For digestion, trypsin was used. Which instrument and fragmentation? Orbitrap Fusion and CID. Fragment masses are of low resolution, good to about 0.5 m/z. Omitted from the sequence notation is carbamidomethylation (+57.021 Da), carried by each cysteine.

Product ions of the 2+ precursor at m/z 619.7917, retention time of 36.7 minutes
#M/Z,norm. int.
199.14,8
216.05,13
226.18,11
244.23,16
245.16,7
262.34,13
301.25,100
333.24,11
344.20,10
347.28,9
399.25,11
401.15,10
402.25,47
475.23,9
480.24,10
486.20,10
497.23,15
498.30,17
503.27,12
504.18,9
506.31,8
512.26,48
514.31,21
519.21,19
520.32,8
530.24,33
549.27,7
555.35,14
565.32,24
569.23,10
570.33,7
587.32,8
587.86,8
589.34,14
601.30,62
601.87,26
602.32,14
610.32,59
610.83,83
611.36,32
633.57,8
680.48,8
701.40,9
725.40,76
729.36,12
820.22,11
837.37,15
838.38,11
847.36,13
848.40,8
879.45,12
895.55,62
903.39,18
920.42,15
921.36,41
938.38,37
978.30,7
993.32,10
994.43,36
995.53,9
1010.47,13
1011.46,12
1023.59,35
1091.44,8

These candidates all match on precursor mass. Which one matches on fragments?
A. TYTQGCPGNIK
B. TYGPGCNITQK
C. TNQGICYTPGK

Option C: TNQGICYTPGK.

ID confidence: firm, 99%
Peak identities: 199.14: b2-NH3 | 216.05: b2 | 301.25: y3 | 344.20: b3 | 401.15: b4 | 402.25: y4 | 497.23: b5-NH3 | 512.26: y9 2+ | 514.31: b5 | 565.32: y5 | 610.83: parent-H2O 2+ | 725.40: y6 | 837.37: b7 | 895.55: y8 | 920.42: b8-H2O | 938.38: b8 | 1023.59: y9